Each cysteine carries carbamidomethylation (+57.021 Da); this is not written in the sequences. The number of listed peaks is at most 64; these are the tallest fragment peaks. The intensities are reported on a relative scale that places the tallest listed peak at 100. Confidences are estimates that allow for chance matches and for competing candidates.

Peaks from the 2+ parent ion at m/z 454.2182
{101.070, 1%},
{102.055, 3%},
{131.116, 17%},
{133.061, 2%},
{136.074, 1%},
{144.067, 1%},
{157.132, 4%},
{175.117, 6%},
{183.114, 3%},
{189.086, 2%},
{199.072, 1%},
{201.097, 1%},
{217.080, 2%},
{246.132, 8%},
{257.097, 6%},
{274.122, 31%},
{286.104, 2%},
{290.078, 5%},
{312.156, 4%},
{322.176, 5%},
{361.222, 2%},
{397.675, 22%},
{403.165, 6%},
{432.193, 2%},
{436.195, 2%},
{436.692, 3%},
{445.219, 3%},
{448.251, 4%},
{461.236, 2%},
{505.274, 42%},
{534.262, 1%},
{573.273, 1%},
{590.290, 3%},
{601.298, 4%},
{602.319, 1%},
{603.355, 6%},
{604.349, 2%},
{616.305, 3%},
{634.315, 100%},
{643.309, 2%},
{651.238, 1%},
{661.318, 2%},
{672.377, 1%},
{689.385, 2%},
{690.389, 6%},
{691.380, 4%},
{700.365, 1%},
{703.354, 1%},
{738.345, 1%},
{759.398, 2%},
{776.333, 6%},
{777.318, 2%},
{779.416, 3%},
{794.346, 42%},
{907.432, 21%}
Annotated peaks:
| m/z | ion |
|---|---|
| 102.055 | Imm-E |
| 175.117 | y1 |
| 274.122 | b2 |
| 290.078 | int(CE) |
| 361.222 | y3 |
| 397.675 | y7^2 |
| 403.165 | b3 |
| 448.251 | y4 |
| 505.274 | y5 |
| 616.305 | y6-H2O |
| 634.315 | y6 |
| 776.333 | y7-H2O |
| 777.318 | y7-NH3 |
| 794.346 | y7 |
| 907.432 | parent |
Sequence: LCEGSSVR - secure, 99%
Modifications: only the fixed ones
Elemental formula: C35H62N12O14S
Theoretical neutral mass: 906.4229 Da
Precursor error: -1.2 ppm
Backbone bonds with an ion: 6 of 7
Observed mass: 906.422 Da
Order not shown by the fragments: S6-V7

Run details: The sample was obtained from Ornithodoros moubata. The sample: material: saliva; time: adult. For digestion, trypsin was used. Analysis was carried out on TripleTOF 6600.